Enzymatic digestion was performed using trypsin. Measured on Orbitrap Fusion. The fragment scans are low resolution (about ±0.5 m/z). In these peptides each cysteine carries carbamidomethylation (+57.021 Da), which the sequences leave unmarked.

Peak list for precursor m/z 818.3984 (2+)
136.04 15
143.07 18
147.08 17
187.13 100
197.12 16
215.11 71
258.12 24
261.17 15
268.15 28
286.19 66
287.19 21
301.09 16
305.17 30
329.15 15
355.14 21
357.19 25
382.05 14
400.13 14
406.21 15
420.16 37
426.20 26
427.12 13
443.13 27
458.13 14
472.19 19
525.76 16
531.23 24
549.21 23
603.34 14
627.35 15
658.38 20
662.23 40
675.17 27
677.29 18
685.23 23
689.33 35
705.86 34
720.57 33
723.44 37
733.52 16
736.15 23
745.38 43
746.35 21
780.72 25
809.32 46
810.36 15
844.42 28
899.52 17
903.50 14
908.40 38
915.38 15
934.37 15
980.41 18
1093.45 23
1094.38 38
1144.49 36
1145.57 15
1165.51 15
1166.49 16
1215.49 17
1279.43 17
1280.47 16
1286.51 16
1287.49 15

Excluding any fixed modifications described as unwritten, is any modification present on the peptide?
Yes, as follows: oxidation on M10.

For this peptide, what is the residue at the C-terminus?
Residue: lysine (K).

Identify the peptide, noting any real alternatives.
  TLAAADNAVM[Oxidation]LEDSAK (prob. 0.99)

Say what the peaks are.
147.08 -> y1 | 305.17 -> y3 | 420.16 -> y4 | 549.21 -> y5 | 662.23 -> y6 | 908.40 -> y8 | 1093.45 -> y10 | 1279.43 -> y12 | 215.11 -> b2 | 286.19 -> b3 | 357.19 -> b4 | 531.23 -> y5-H2O | 197.12 -> b2-H2O | 268.15 -> b3-H2O | 187.13 -> a2 | 258.12 -> a3 | 329.15 -> a4 | 400.13 -> a5 | 1280.47 -> y12 isotope

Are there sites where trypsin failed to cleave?
Missed cleavages: none.

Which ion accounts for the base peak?
The m/z 187.13 peak is a2, meaning the first 2 residues (TL), charge 1+, minus CO.

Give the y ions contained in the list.
y1, y3, y4, y5, y6, y8, y10 and y12.

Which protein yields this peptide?
Peptide chain release factor 3 (prfC, Q110K2), residues 105 to 120.